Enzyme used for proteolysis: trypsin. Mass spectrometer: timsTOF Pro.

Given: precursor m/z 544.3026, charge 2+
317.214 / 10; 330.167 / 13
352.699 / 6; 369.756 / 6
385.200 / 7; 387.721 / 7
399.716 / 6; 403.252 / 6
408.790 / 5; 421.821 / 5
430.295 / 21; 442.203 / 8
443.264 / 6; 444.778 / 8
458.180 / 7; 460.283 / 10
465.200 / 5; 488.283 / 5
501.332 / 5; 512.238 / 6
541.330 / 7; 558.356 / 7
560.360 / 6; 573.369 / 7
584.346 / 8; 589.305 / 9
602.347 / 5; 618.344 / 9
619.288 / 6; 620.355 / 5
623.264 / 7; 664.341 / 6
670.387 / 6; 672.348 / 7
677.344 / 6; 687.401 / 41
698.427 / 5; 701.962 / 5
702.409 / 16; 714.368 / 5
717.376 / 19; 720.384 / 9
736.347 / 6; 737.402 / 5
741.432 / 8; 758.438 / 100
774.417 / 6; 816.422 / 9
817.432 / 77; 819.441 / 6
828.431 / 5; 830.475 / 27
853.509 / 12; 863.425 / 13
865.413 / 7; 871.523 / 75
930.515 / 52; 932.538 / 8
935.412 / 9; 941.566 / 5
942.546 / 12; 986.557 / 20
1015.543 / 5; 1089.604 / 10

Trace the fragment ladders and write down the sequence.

Given a precursor m/z of 544.3026 and a charge of 2+, the neutral mass equals 1086.591 Da.

Beginning at water plus a proton (19.018), read the y ions from the C-terminus:
y 317.214: +298.196 = residues not identified by this step
y 430.295: +113.081 = L/I
y 558.356: +128.061 = Q
y 687.401: +129.045 = E
y 758.438: +71.037 = A
y 871.523: +113.085 = L/I
y 986.557: +115.034 = D
Between the last y ion and the whole peptide (MH+): 101.04 = T

Combined: TDLAEQL[298.196]. These steps give only the mass of each gap. Each L may be isoleucine.

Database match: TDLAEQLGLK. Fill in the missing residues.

- GLK: calculated 298.200, observed 298.196
The peptide's calculated mass is 1086.592 Da.

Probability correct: 99%
Fragment ions: y3 +GLK 317.214; y4 +L 430.295; y5 +Q 558.356; y6 +E 687.401; y7 +A 758.438; y8 +L 871.523; y9 +D 986.557; b3 +TDL 330.167; y5-NH3 541.330; y6-NH3 670.387; y8-H2O 853.509; b5-H2O 512.238